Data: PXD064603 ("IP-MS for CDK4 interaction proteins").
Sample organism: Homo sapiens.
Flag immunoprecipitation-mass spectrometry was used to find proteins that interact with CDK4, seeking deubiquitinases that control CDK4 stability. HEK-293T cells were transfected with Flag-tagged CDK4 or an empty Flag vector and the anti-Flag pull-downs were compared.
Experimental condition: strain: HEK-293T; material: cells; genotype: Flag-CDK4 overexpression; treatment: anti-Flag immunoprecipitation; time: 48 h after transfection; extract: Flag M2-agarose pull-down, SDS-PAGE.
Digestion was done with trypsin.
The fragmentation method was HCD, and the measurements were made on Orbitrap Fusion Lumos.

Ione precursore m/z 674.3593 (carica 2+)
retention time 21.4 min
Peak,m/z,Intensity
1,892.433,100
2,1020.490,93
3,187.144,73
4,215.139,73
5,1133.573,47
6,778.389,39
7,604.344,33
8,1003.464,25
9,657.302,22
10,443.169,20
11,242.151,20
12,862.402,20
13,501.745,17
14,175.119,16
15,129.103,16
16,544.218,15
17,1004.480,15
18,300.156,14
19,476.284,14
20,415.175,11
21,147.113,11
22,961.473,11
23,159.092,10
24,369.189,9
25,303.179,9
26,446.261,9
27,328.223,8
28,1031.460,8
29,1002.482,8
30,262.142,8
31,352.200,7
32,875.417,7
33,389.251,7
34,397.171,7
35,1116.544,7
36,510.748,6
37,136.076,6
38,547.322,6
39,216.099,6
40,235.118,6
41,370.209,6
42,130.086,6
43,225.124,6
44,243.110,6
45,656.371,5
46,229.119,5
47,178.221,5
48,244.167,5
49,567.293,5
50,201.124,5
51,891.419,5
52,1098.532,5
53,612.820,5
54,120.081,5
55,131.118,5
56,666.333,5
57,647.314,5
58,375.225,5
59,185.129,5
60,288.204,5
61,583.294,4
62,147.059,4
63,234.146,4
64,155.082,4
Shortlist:
#1 TLIQNC[+71.0371]GASTIR (90%)
PTMs: propionamide on C6; Elemental formula: C55H98N18O19S; Theoretical neutral mass: 1346.6976 Da; Bond coverage: 10 of 11; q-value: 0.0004
Fragment assignments: y1+ 175.119, a2+ 187.144, b2+ 215.139, internal-GAS 216.099, internal-IQ 242.151, internal-QN 243.110, y2+ 288.204, b3+ 328.223, y3+ 389.251, y4+ 476.284, y9-H2O++ 501.745, y9++ 510.748, y5+ 547.322, y10++ 567.293, y6+ 604.344, y7+ 778.389, y8+ 892.433, y9-H2O+ 1002.482, y9-NH3+ 1003.464, y9+ 1020.490, y10-NH3+ 1116.544, y10+ 1133.573